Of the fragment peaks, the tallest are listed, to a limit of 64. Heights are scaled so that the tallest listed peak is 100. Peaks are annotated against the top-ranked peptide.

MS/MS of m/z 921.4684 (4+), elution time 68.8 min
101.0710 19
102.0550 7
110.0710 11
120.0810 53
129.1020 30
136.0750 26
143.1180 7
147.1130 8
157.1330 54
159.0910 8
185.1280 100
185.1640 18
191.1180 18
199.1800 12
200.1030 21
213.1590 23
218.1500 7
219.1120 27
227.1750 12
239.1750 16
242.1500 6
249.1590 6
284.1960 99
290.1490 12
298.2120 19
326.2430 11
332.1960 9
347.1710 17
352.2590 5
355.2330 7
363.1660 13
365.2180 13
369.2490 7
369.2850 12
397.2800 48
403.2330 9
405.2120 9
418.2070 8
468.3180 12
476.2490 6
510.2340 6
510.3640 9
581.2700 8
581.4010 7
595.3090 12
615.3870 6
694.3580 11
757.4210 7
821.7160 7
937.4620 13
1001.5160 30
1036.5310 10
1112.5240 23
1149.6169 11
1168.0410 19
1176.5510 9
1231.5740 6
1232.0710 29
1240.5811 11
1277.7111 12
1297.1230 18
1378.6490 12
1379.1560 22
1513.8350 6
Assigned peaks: b2 185.1280; b3 284.1960; a2 157.1330; Imm-F 120.0810; b4 397.2800; y1-H2O 129.1020; y17^2 1001.5160; y20-NH3^2 1232.0710; internal AF 219.1120; Imm-Y 136.0750; y18^2 1112.5240; internal LV 213.1590; y22^2 13C 1379.1560; internal AQ 200.1030; Imm-Q 101.0710; y19-NH3^2 1168.0410; internal LIA 298.2120; internal AF-CO 191.1180; internal LV-CO 185.1640; y21^2 1297.1230; internal FAQ 347.1710; internal AQY 363.1660; y3 365.2180; y8 937.4620; internal LI 227.1750; internal LI-CO 199.1800; a4 369.2850; y11 1277.7111; y5 595.3090; y22^2 1378.6490; internal AFA 290.1490; Imm-H 110.0710; internal LVL 326.2430; y10 1149.6169; y20^2 1240.5811; y9 1036.5310; b5 510.3640; internal IAFA 403.2330; internal QYL 405.2120; internal IAF 332.1960; y19^2 1176.5510; internal AFAQ 418.2070; y1 147.1130; y2 218.1500; y13^2 757.4210; b6 581.4010; Imm-E 102.0550; y13 1513.8350; y20-H2O^2 1231.5740; internal LQ 242.1500; internal FAQY 510.2340; y4-H2O 476.2490
Best match: ALVLIAFAQYLQQC[Cysteinyl]PFEDHVKLVNEVTEFAK 90%
Modifications: cysteinylation on C14
Elemental formula: C169H260N40O48S2
Protein match: Albumin (ALB, P02768)
Position in protein: 45-75
Observed mass: 3681.844 Da
Residues whose order the peaks leave open: A1-L2, F7-Q9, P15-D18, H19-V20, N24-V26, T27-E28

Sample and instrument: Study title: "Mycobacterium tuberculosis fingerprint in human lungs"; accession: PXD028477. The study covers Homo sapiens and Mycobacterium tuberculosis H37Rv. Experimental condition: material: exhaled breath condensate; extract: total protein, trypsin digest. Enzyme: trypsin. MS used: Q Exactive HF-X.